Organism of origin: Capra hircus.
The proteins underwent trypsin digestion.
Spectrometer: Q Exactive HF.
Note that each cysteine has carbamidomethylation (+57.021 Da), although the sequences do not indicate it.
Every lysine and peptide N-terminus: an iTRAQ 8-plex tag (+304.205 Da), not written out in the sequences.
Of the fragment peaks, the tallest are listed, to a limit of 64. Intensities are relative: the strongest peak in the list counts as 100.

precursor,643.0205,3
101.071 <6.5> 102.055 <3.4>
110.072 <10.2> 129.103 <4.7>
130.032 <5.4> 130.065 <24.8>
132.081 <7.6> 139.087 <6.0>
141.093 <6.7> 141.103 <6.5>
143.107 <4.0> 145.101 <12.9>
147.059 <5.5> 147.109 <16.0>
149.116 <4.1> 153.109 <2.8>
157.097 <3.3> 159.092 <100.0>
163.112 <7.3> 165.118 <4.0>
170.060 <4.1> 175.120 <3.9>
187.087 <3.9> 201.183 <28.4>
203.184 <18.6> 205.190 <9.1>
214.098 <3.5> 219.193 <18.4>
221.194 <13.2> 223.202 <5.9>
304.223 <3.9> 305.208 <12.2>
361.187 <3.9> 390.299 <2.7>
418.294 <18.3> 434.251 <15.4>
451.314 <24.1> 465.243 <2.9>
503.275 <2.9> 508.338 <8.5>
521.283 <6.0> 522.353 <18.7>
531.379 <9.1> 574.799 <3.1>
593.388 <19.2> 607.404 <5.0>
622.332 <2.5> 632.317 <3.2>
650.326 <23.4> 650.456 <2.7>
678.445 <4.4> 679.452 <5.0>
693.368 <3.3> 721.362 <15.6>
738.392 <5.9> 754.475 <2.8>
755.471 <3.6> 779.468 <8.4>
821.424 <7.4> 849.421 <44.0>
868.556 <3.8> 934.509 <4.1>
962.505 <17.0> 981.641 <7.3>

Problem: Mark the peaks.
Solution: y1 +K 451.314; y2 +A 522.353; y3 +A 593.388; y4 +W 779.468; b1 +E 434.251; b2 +S 521.283; b3 +E 650.326; b4 +A 721.362; b5 +Q 849.421; b6 +L 962.505; y10-H2O++ 738.392; b2-H2O 503.275; b3-H2O 632.317; a3 622.332; a4 693.368; a5 821.424; a6 934.509; Q immonium 101.071; E immonium 102.055; W immonium 159.092; whole tag 305.208

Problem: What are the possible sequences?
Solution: ESEAQLWWAAK
Estimated confidence: 0.99

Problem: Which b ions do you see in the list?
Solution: b1, b2, b3, b4, b5 and b6.

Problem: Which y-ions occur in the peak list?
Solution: y1, y2, y3 and y4.

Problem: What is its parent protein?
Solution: Cilia and flagella associated protein 298 (CFAP298, A0A452G9S9), residues 186 to 196; it is shared, with other genes numbering 1.

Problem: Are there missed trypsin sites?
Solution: No missed sites.